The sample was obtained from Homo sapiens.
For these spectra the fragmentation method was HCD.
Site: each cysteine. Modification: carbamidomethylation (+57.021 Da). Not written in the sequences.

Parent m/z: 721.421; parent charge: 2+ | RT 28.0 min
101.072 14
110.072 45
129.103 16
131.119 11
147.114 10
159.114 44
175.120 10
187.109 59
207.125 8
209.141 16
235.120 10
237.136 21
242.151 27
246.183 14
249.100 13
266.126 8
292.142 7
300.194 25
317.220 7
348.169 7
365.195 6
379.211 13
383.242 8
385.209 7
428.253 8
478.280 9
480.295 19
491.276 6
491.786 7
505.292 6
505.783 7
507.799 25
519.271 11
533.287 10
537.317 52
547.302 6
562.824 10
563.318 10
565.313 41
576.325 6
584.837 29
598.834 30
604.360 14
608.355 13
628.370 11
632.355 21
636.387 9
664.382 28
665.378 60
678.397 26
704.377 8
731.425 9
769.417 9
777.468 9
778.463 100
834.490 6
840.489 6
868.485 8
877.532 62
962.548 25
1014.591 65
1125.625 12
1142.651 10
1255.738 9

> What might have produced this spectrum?
SVLQHVLGAGPHVK
Confidence in the match: 0.99

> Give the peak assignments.
147.114,y1
246.183,y2
383.242,y3
480.295,y4
537.317,y5
608.355,y6
665.378,y7
778.463,y8
877.532,y9
1014.591,y10
507.799,y10^2
1142.651,y11
1255.738,y12
628.370,y12^2
187.109,b2
300.194,b3
428.253,b4
565.313,b5
664.382,b6
777.468,b7
834.490,b8
962.548,b10
598.834,b12^2
129.103,y1-18
1125.625,y11-17
563.318,y11-17^2
547.302,b5-18
159.114,a2
636.387,a6
207.125,internal PH-28
209.141,internal HV-28
235.120,internal PH
237.136,internal HV
242.151,internal LQ
266.126,internal QH
292.142,internal GPH
365.195,internal QHV
379.211,internal LQH
478.280,internal VLQH
101.072,imm(Q)
110.072,imm(H)

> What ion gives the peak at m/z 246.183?
m/z 246.183, ion y2, the last 2 residues (VK), charge 1+.